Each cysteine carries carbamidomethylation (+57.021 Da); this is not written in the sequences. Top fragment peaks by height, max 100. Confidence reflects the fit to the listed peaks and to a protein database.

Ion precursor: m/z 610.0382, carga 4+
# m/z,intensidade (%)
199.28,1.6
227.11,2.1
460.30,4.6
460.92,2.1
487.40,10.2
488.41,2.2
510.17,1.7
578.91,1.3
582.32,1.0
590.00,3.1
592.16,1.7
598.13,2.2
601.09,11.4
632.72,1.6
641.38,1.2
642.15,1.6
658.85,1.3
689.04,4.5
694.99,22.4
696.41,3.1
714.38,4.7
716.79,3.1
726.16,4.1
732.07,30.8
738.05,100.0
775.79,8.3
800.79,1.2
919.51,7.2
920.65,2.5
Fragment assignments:
227.11  b(2)
598.13  y(10)^2+
694.99  y(18)^3+
714.38  y(6)-H2O
738.05  y(19)^3+
775.79  y(20)^3+
Possible sequences:
1. LLEGEESRLESGM[Dioxidation]QNM[Oxidation]SIHTK (confidence 30%)
2. LLEGEESRLESGM[Dioxidation]QNMSIH[Oxidation]TK (confidence 5%)
3. other (confidence 65%)

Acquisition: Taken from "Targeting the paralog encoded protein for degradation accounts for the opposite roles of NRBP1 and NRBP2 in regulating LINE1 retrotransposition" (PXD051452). Organism(s): Homo sapiens. Experimental condition: strain: MCF-7; material: cells; extract: immunoprecipitate, in-gel trypsin digest. Proteolytic enzyme: trypsin. MS2 resolution: low (0.5 m/z tolerance).